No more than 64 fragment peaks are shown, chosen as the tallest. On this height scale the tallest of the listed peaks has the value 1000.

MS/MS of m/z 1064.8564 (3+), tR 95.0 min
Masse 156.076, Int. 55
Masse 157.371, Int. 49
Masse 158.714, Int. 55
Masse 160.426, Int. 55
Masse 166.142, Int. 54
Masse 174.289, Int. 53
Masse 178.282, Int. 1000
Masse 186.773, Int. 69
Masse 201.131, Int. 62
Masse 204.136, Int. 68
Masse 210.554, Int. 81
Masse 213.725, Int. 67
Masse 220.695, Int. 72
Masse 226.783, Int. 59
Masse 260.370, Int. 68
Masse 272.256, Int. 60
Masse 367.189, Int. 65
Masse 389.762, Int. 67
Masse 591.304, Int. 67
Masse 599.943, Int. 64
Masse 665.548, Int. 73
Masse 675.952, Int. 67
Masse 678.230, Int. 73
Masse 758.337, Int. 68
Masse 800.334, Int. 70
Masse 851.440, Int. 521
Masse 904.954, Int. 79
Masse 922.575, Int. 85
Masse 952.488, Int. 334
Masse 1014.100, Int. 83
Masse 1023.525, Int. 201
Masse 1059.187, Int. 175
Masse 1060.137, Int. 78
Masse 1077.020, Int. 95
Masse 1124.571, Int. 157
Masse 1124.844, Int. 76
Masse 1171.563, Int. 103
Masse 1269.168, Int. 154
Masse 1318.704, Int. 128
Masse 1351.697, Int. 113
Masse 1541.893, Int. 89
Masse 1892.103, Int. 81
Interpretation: NIPVHILAEAEYSIEEEMTATPADFFVR, probability 0.60 or other, probability 0.40
Interpreted peaks: 851.44 y7; 904.95 b16^2+; 952.49 y8; 1023.53 y9; 1059.19 precursor-NH3^3+; 1124.57 y10; 1171.56 b21^2+

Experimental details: Sample origin: Bacillus subtilis subsp. subtilis str. 168. Sample details: strain: 168; material: cells, soluble proteome; treatment: in-cell crosslinking with DSSO; extract: crosslinked peptides enriched by cation exchange and size exclusion chromatography. Digestion of the proteins employed trypsin. Source instrument: Orbitrap Fusion Lumos.